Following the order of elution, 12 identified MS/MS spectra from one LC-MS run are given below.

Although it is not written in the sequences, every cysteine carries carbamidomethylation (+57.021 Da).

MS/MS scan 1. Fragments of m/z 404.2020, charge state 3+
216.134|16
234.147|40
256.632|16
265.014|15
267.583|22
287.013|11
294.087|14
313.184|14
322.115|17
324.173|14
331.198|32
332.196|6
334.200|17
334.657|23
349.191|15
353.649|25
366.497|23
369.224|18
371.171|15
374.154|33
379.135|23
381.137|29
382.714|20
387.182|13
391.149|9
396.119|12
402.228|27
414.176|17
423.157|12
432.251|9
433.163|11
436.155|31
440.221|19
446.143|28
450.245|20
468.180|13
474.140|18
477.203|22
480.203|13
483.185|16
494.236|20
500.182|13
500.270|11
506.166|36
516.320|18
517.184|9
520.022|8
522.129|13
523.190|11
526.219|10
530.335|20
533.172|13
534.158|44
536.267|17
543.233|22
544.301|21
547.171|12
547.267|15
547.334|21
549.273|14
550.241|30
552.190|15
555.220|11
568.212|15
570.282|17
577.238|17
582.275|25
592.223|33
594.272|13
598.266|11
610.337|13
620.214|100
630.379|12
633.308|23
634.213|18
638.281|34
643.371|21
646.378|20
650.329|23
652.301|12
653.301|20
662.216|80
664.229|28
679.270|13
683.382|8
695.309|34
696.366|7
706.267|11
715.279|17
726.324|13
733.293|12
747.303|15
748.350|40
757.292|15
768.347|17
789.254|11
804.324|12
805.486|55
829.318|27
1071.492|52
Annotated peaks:
- y2, 234.147
- y3, 331.198
- y4, 402.228
- y6, 643.371
- b6, 568.212
- y2-H2O, 216.134
- y3-H2O, 313.184
Top candidate: NGGSDHQIAPSK
ID confidence: highly likely, 85%

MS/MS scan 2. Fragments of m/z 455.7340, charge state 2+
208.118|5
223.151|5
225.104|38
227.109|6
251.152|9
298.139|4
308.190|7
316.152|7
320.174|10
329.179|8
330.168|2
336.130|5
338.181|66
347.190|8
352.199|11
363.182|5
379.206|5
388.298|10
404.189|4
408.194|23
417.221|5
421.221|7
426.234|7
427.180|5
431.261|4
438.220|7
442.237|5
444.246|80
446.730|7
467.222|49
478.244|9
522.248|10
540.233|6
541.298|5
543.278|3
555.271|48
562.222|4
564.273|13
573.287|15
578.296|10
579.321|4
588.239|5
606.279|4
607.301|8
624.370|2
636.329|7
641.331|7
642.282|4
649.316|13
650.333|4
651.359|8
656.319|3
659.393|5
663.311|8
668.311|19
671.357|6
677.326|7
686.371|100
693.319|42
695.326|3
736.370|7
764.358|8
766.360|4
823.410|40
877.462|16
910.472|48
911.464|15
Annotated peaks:
- y3, 347.190
- y4, 444.246
- y5, 573.287
- y6, 686.371
- b3, 338.181
- b4, 467.222
- b5, 564.273
- b6, 693.319
- b7, 764.358
- y3-H2O, 329.179
- y3-NH3, 330.168
- y4-H2O, 426.234
- y5-H2O, 555.271
- b3-H2O, 320.174
- prec-H2O²⁺, 446.730
- internal HL, 251.152
- internal PEA, 298.139
- internal EPEA, 427.180
Top candidate: SHLEPEAK
ID confidence: almost certain, 99%

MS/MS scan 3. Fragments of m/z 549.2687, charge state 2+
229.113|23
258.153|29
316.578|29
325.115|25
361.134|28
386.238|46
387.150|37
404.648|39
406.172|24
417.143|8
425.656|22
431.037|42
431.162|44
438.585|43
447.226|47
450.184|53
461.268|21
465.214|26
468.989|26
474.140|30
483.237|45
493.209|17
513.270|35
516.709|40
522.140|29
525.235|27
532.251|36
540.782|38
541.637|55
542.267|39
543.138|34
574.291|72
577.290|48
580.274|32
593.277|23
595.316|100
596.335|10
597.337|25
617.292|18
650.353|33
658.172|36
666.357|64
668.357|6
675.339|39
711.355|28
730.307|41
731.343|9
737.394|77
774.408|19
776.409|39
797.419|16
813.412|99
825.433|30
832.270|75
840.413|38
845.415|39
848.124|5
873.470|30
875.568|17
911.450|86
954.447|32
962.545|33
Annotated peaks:
- y5, 595.316
- y6, 666.357
- y7, 737.394
- y9, 911.450
- b4, 361.134
- y4-NH3, 465.214
- y9-H2O²⁺, 447.226
- y10-NH3²⁺, 483.237
Top candidate: DASSAAIYGSR
ID confidence: highly likely, 90%

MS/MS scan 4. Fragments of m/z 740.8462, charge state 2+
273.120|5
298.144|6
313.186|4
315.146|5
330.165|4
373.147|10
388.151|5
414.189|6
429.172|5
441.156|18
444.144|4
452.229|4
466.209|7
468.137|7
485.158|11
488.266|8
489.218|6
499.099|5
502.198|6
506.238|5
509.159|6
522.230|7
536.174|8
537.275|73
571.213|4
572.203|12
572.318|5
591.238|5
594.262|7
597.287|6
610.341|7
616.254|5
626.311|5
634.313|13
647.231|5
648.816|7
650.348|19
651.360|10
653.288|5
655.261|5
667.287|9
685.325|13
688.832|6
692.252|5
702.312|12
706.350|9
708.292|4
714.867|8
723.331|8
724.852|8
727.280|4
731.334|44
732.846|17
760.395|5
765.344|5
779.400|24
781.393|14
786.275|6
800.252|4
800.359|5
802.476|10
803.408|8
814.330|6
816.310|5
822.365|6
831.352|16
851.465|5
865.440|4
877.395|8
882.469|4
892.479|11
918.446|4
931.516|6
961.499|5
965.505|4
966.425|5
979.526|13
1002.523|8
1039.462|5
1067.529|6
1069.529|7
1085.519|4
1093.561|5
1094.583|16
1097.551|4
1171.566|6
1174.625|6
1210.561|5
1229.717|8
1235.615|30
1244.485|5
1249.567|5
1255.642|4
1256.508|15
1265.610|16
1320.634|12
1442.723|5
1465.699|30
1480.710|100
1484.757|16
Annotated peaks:
- y4, 537.275
- y5, 650.348
- y6, 779.400
- y7, 892.479
- y8, 979.526
- y9, 1093.561
- y11, 1265.610
- b3, 273.120
- b4, 388.151
- b5, 502.198
- b7, 702.312
- b8, 831.352
- y8-H2O, 961.499
- y12-NH3²⁺, 688.832
- b5-NH3, 485.158
- b6-H2O, 571.213
- b6-NH3, 572.203
- b8-NH3, 814.330
- prec, 1480.710
Top candidate: SQGDNSLEIFNEK
ID confidence: almost certain, 99%

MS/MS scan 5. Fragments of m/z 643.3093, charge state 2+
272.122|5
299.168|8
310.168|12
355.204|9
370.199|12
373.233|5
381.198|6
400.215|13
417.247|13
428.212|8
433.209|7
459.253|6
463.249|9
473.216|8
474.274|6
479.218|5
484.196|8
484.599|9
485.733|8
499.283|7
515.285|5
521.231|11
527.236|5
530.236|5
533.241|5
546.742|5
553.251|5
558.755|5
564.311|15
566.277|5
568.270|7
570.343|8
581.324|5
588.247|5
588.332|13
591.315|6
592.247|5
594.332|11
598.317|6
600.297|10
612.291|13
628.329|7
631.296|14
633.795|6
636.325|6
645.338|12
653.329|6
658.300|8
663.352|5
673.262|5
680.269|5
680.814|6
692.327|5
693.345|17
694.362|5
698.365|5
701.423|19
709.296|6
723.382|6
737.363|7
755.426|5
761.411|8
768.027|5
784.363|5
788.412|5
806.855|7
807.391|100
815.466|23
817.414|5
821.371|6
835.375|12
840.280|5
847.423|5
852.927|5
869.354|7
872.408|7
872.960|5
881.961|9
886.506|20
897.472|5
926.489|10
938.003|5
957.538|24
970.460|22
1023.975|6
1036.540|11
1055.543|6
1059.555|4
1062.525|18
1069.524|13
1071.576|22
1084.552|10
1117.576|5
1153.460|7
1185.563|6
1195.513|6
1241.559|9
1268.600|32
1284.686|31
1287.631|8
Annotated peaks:
- y3, 417.247
- y4, 564.311
- y5, 693.345
- y6, 807.391
- y7, 970.460
- y7²⁺, 485.733
- y8, 1069.524
- b4, 479.218
- b7, 869.354
- y3-NH3, 400.215
Top candidate: TDVYNEFIER
ID confidence: almost certain, 99%

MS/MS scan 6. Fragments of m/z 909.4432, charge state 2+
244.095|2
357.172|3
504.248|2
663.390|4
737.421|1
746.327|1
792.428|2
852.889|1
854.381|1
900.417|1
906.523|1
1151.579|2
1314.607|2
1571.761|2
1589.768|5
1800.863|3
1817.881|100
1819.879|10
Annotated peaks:
- y5, 663.390
- y6, 792.428
- y9, 1151.579
- y12, 1589.768
- y13²⁺, 852.889
- b3, 357.172
- b4, 504.248
- y12-H2O, 1571.761
- prec, 1817.881
Top candidate: IDQFYDMIEKEMKK
ID confidence: highly likely, 90%

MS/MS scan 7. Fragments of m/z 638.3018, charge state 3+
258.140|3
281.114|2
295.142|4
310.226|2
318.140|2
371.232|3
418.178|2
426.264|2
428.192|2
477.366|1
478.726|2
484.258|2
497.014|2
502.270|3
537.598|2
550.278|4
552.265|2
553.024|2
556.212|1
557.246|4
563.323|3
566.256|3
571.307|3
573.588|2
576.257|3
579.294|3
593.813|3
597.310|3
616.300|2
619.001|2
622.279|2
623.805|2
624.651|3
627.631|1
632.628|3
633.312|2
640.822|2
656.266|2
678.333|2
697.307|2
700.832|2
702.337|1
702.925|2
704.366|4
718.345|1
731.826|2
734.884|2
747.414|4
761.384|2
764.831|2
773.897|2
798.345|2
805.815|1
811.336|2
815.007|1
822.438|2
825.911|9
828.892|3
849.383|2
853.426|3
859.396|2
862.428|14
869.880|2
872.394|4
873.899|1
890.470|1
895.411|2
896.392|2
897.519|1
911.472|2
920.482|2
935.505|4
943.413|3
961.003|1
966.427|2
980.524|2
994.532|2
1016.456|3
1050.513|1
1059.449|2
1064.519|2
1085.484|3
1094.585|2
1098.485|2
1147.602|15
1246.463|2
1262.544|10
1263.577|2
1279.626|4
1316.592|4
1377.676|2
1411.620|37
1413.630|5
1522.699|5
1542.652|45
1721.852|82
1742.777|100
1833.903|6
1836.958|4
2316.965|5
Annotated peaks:
- y2, 281.114
- y7, 943.413
- y9²⁺, 622.279
- y11, 1411.620
- y12, 1542.652
- y14, 1742.777
- b3, 258.140
- b4, 371.232
- b5, 502.270
- y11-H2O²⁺, 697.307
- b5-H2O, 484.258
- prec-NH3³⁺, 632.628
Top candidate: GISIMPAHYEEKEFFD
ID confidence: highly likely, 90%

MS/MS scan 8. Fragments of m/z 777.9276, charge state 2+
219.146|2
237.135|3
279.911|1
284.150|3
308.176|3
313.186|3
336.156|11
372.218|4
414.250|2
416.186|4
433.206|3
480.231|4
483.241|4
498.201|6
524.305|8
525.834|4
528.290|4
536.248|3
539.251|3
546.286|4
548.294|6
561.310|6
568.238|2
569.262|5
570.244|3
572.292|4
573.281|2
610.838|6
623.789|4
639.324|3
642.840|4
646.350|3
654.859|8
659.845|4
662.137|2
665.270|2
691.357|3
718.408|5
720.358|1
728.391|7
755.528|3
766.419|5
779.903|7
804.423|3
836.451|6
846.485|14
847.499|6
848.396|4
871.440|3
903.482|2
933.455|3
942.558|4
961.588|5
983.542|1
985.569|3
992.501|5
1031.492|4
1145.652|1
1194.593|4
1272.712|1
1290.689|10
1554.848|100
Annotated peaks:
- y4, 524.305
- y8, 983.542
- b3, 336.156
- b5, 572.292
- b8, 903.482
- b10, 1194.593
- y11-H2O, 1272.712
Top candidate: TYAVHFALQYLTK
ID confidence: highly likely, 90%

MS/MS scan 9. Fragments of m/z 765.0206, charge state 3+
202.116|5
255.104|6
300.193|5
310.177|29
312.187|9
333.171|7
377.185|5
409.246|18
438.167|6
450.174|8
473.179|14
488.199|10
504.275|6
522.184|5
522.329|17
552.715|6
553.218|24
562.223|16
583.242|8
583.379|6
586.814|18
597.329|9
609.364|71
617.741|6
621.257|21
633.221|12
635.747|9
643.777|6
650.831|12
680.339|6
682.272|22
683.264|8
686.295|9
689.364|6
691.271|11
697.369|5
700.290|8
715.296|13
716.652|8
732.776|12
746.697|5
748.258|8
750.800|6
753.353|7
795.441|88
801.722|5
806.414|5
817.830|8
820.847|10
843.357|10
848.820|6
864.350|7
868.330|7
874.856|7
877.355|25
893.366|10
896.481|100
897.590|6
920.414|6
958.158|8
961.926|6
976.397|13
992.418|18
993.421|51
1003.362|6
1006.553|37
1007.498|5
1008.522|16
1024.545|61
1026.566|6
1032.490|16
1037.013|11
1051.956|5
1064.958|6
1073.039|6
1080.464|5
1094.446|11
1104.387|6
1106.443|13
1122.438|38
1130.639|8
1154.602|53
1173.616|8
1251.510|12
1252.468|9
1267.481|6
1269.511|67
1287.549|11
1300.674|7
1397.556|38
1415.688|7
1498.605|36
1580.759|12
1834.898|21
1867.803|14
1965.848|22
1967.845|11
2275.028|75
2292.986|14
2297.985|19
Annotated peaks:
- y2, 310.177
- y3, 409.246
- y4, 522.329
- y5, 609.364
- y6, 795.441
- y7, 896.481
- y8, 1024.545
- y10, 1300.674
- y10²⁺, 650.831
- y11, 1415.688
- y16²⁺, 1032.490
- b6, 715.296
- b9, 1122.438
- b10, 1269.511
- b11, 1397.556
- b12, 1498.605
- y8-H2O, 1006.553
- y9-NH3, 1154.602
- b5-H2O, 583.242
- b8-H2O²⁺, 488.199
- b9-H2O²⁺, 552.715
- b9-NH3²⁺, 553.218
- b10-H2O, 1251.510
- b10-NH3, 1252.468
- b14-H2O²⁺, 877.355
- b15-NH3, 1867.803
- b16-H2O, 1965.848
- b17-H2O²⁺, 1064.958
- a9, 1094.446
- internal SIV, 300.193
- internal FQT, 377.185
- internal NYDE, 522.184
Top candidate: DNDKQNYDEFQTWSIVYK
ID confidence: almost certain, 99%

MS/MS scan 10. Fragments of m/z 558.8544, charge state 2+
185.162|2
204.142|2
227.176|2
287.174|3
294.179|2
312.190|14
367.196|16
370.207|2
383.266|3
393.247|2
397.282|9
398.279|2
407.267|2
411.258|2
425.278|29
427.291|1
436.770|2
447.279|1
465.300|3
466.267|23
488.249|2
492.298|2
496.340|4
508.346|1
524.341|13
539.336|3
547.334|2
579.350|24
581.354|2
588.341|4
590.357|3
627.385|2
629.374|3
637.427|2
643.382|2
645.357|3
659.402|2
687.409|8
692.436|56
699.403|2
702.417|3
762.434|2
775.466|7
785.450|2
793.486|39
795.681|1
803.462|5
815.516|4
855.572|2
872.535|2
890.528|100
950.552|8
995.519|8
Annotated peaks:
- y3, 367.196
- y4, 466.267
- y5, 579.350
- y6, 692.436
- y7, 793.486
- y8, 890.528
- b2, 227.176
- b4, 425.278
- y7-H2O, 775.466
- y8-H2O, 872.535
- y8-H2O²⁺, 436.770
- b4-H2O, 407.267
- a4, 397.282
- internal IPT, 312.190
- internal TLLV, 427.291
- internal PTLLVY, 687.409
Top candidate: LIPTLLVYGK
ID confidence: almost certain, 99%

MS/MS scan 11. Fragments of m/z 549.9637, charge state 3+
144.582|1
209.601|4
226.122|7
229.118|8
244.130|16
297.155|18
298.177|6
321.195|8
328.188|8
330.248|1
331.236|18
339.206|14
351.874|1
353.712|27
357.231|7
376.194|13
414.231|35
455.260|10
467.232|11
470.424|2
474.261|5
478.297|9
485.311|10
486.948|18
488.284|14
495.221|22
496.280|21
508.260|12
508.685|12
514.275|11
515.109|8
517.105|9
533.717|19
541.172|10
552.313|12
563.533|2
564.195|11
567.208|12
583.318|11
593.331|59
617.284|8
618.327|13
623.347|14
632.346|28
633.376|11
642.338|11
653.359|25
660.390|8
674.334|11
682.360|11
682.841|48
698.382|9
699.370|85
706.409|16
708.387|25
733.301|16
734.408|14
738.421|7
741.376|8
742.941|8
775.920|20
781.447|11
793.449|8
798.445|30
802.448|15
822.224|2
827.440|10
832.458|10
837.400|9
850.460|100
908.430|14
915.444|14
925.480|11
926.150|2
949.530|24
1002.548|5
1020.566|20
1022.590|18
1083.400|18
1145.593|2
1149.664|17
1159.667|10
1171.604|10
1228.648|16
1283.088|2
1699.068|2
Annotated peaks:
- y3, 331.236
- y4, 478.297
- y5, 593.331
- y6, 706.409
- y6²⁺, 353.712
- y7, 793.449
- y8, 850.460
- y9, 949.530
- y10, 1020.566
- y12²⁺, 632.346
- y14²⁺, 738.421
- b7, 699.370
- b8, 798.445
- y8-H2O, 832.458
- y10-H2O, 1002.548
- y12-H2O²⁺, 623.347
- b10-NH3, 925.480
- internal VGS, 244.130
- internal VDKA, 414.231
Top candidate: GDLVDKAVGSLDFIAK
ID confidence: highly likely, 90%

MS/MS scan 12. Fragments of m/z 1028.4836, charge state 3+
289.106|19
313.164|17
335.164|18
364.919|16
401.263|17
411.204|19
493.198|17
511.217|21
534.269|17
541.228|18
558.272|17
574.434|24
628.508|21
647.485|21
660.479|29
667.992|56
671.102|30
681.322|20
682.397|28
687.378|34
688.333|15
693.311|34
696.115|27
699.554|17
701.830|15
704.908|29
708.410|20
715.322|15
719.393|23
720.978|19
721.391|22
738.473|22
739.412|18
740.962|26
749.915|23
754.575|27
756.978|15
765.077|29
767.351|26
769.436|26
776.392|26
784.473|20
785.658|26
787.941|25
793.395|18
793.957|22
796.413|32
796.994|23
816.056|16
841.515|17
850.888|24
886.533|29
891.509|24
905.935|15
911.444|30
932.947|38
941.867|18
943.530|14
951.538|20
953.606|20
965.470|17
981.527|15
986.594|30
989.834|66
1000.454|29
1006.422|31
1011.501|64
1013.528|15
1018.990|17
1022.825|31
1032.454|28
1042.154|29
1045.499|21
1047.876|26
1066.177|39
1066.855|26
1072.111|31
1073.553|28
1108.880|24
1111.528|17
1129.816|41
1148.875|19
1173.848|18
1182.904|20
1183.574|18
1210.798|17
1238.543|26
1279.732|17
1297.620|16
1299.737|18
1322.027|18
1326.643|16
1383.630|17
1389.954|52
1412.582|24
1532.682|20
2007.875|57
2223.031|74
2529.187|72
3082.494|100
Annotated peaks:
- y4, 534.269
- y6, 796.413
- y8, 1011.501
- y10, 1183.574
- y14²⁺, 776.392
- y16²⁺, 905.935
- y19²⁺, 1111.528
- b7, 715.322
- b13, 1532.682
- b12-H2O, 1383.630
- prec-NH3³⁺, 1022.825
Top candidate: VDDNLSAFTFYQMPVTAATTNVYSWNK
ID confidence: highly likely, 90%

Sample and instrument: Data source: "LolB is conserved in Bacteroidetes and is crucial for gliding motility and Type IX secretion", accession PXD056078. The origin of the sample is Flavobacterium johnsoniae. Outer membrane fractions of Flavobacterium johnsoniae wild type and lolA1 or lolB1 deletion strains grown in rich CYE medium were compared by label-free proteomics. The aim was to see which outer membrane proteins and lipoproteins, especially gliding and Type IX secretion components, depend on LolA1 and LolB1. Digest: trypsin. For these measurements the instrument was timsTOF Pro.